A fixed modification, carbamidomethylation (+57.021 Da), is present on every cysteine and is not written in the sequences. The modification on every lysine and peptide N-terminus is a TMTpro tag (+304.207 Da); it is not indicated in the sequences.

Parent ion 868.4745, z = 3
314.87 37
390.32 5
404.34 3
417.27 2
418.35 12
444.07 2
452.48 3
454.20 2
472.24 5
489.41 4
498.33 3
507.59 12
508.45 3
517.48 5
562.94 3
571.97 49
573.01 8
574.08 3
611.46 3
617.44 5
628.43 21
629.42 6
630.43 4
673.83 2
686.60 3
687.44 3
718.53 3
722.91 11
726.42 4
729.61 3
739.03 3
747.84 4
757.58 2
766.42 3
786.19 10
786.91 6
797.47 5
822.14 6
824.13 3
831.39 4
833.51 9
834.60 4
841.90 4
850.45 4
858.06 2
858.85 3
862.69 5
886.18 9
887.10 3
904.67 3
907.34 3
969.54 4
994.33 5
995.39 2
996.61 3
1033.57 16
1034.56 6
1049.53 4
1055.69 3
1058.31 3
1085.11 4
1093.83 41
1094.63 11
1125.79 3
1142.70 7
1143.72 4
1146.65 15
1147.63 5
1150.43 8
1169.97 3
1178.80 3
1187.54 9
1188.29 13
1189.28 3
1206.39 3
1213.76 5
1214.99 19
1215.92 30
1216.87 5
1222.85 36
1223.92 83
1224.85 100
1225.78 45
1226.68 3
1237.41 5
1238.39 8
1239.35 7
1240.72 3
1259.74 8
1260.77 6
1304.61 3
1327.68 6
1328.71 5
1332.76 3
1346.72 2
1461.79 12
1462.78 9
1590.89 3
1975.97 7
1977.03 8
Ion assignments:
- 628.43: y5
- 314.87: y5²⁺
- 507.59: y9²⁺
- 1142.70: y10
- 571.97: y10²⁺
- 786.19: y14²⁺
- 850.45: y15²⁺
- 886.18: y16²⁺
- 1093.83: y20²⁺
- 418.35: b1
- 489.41: b2
- 617.44: b3
- 833.51: b5
- 904.67: b6
- 1033.57: b7
- 1146.65: b8
- 1259.74: b9
- 1346.72: b10
- 1461.79: b11
- 1590.89: b12
- 1975.97: b16
- 1214.99: b20²⁺
- 611.46: y5-NH3
- 726.42: y6-NH3
- 797.47: y7-NH3
- 996.61: y9-NH3
- 1327.68: y12-NH3
- 687.44: b4-NH3
- 786.91: b12-H2O²⁺
- 390.32: a1
- 834.60: b5 isotope
- 1034.56: b7 isotope
- 1143.72: y10 isotope
- 1147.63: b8 isotope
- 1260.77: b9 isotope
- 1462.78: b11 isotope
- 1977.03: b16 isotope
Sequence: IAQSEAELISDEAQADLALRR
Confidence in the match: 0.99
Theoretical neutral mass: 2602.3887 Da; Precursor error: +5.0 ppm; Cleavages seen: 13 of 20; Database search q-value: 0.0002; Protein's organism: Homo sapiens; Neutral mass: 2602.402 Da; Order not fixed by the main ion series: S4-E5, A13-D16, L17-R20

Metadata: The material is from Homo sapiens. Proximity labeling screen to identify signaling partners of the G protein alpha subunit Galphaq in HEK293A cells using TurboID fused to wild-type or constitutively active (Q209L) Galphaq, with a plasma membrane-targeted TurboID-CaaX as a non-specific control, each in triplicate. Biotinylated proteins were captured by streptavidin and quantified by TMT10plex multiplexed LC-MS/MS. Recorded for this sample: strain: HEK293A; material: cells; extract: streptavidin pulldown of biotinylated proteins; multiplexed conditions: Galphaq(Q209L)-TurboID, Galphaq(wild type)-TurboID, TurboID-CaaX control. Proteolysis was carried out with trypsin. The instrument in this experiment was Orbitrap Fusion; ions were fragmented by CID. Fragment masses are of low resolution, good to about 0.5 m/z.